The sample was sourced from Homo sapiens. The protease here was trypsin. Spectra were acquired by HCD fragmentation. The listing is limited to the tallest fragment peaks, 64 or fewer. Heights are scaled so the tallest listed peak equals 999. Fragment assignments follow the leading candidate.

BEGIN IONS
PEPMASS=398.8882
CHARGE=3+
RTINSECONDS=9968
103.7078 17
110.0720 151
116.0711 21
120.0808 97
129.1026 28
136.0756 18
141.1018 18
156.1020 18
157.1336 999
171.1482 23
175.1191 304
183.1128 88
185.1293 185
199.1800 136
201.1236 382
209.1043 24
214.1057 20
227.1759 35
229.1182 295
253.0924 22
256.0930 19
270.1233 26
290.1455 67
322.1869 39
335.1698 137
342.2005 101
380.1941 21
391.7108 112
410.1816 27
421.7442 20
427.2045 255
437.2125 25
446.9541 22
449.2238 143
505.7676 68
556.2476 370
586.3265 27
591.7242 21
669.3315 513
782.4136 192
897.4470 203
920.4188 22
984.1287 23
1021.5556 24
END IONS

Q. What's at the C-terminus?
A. R = arginine.

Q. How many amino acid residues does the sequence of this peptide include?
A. Its length is 10 residues.

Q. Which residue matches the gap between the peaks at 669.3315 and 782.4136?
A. A residue mass of 113.0841, that of leucine or isoleucine (L/I), matches the observed gap of 113.0821.

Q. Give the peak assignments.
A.
y1	175.12
y2	290.15
y3	427.20
y3²⁺	214.11
y4	556.25
y5	669.33
y5²⁺	335.17
y6	782.41
y6²⁺	391.71
y7	897.45
y7²⁺	449.22
y8²⁺	505.77
b2	185.13
y3-NH3	410.18
a2	157.13
internal IL-CO	199.18
internal LD-CO	201.12
internal IL	227.18
internal LD	229.12
internal HD	253.09
internal ILD	342.20
internal LEH	380.19
immonium H	110.07

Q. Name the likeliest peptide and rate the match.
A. AILDILEHDR
Assignment confidence: almost certain
Lower-ranked matches: none

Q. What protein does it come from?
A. Caspase recruitment domain-containing protein 11 (CARD11, Q9BXL7), residues 300 to 309.